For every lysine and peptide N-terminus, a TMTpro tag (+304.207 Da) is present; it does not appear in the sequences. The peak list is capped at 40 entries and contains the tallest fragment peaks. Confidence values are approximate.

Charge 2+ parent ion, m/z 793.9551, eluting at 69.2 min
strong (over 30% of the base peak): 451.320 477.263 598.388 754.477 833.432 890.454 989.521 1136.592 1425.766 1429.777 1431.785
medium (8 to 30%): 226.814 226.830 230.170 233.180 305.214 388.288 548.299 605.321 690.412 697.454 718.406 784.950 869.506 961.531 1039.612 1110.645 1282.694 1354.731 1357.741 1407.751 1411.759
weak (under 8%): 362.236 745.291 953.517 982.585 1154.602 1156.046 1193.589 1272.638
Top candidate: GDAGLN[Deamidated]GVFK, 99%
Mods: deamidation on N6
Calculated mass: 1585.8961 Da
Protein match: DNA-directed RNA polymerase subunit beta (rpoB, Q6MJ09)
Position in protein: 61-70
Species: Bdellovibrio bacteriovorus
Neutral mass: 1585.896 Da
Residues the ladder does not order: none
Assignments: intact tag (305.214) | b1+ (362.236) | y1+ (451.320) | b2+ (477.263) | b3+ (548.299) | y2+ (598.388) | b4+ (605.321) | a5+ (690.412) | y3+ (697.454) | b5+ (718.406) | y4+ (754.477) | p-H2O++ (784.950) | b6+ (833.432) | y5+ (869.506) | b7+ (890.454) | a8+ (961.531) | y6+ (982.585) | b8+ (989.521) | y7+ (1039.612) | y8+ (1110.645) | b9+ (1136.592)

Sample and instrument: The digestion used trypsin. The instrument was Orbitrap Fusion Lumos.